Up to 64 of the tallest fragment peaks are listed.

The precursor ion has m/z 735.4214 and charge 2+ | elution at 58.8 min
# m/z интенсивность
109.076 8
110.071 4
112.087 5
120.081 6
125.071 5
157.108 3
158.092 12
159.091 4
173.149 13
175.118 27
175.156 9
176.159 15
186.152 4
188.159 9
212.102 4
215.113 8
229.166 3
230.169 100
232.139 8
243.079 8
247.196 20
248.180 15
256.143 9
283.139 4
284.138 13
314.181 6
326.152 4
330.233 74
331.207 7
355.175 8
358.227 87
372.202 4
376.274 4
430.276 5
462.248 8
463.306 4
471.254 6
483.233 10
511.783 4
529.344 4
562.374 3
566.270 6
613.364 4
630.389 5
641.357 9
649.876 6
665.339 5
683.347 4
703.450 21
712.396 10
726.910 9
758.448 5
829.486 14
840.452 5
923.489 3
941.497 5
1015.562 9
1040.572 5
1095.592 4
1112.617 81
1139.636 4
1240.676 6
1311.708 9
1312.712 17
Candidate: (tmt)-QPWAQTVVVGR
Confidence in the match: 99%
Formula: C64[13C]4H109N18[15N]O17; Calculated monoisotopic mass: 1468.8353 Da; Mass error: -4.8 ppm; Matched intensity: 71%; Bonds covered: 10 of 10; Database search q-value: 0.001; Termini: one end was not made by the enzyme; Residues the ladder does not order: none
Assignments: [(112.087, "imm(R-NH3)"), (157.108, "y1-H2O"), (158.092, "y1-NH3"), (159.091, "imm(W)"), (175.118, "y1"), (215.113, "y2-NH3"), (230.169, "intact tag"), (232.139, "y2"), (256.143, "int(PW-CO)"), (284.138, "int(PW)"), (314.181, "y3-NH3"), (330.233, "a1"), (331.207, "y3"), (355.175, "int(PWA)"), (358.227, "b1"), (430.276, "y4"), (483.233, "int(PWAQ)"), (529.344, "y5"), (613.364, "a3"), (630.389, "y6"), (641.357, "b3"), (683.347, "int(PWAQTV)"), (712.396, "b4"), (726.910, "precursor-NH3++"), (758.448, "y7"), (829.486, "y8"), (840.452, "b5"), (923.489, "b6-H2O"), (941.497, "b6"), (1015.562, "y9"), (1040.572, "b7"), (1095.592, "y10-NH3"), (1112.617, "y10"), (1139.636, "b8")]

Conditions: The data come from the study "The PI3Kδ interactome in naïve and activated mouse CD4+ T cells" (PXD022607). Species: Mus musculus. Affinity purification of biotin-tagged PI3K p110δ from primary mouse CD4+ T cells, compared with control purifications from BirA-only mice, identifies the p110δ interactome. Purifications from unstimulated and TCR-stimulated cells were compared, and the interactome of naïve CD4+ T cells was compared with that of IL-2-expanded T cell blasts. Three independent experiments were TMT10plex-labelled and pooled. Experimental condition: material: CD4+ T cell blasts; extract: streptavidin affinity purification; mixed: p110δ-AviTag vs control pull-down, unstimulated vs TCR-stimulated. The proteins underwent trypsin digestion. Instrument used: Q Exactive Plus. Fragmentation used: HCD.